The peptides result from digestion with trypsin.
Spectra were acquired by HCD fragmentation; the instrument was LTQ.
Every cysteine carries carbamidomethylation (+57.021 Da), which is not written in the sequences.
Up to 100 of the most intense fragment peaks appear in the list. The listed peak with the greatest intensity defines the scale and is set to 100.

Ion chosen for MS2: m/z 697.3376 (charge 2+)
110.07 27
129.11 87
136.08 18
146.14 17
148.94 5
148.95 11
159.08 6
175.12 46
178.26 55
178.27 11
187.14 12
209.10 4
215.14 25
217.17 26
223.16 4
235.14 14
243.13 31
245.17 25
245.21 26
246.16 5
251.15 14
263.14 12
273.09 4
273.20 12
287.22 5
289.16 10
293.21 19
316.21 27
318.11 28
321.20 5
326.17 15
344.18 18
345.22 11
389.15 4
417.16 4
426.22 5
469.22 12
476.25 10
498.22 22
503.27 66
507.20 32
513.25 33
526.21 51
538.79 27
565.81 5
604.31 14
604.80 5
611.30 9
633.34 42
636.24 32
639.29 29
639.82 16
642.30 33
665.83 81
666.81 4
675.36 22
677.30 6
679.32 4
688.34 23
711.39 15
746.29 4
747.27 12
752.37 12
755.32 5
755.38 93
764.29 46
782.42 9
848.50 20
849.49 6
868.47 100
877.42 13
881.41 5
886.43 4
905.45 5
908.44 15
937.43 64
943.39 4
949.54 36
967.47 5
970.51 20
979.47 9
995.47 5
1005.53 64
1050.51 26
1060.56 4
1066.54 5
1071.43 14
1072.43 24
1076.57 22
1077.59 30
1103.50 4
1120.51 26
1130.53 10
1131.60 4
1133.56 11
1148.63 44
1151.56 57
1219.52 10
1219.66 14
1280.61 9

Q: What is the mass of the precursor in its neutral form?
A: 1392.661 Da, the result of (m/z minus 1.00728) times 2.

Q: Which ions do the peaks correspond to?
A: 175.12 is y(1) +R | 289.16 is y(3) +GG | 426.22 is y(4) +H | 513.25 is y(5) +S | 642.30 is y(6) +E | 755.38 is y(7) +I | 868.47 is y(8) +L | 1005.53 is y(9) +H | 503.27 is y(9)(2+) | 1076.57 is y(10) +A | 538.79 is y(10)(2+) | 604.31 is y(11)(2+) +M | 639.82 is y(12)(2+) +A | 318.11 is b(3) +DAM | 389.15 is b(4) +A | 526.21 is b(5) +H | 639.29 is b(6) +L | 752.37 is b(7) +I | 881.41 is b(8) +E | 159.08 is a(2) | 498.22 is a(5) | 611.30 is a(6) | 688.34 is precursor-H2O(2+) | 110.07 is imm H

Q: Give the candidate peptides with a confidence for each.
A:
#1 DAMAHLIESHGGR [99%]

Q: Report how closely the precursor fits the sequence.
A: The calculated m/z is 697.3357, so the error is +2.7 ppm.

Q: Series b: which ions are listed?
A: b3, b4, b5, b6, b7 and b8.

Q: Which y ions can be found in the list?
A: y1, y3, y4, y5, y6, y7, y8, y9, y10, y11 and y12.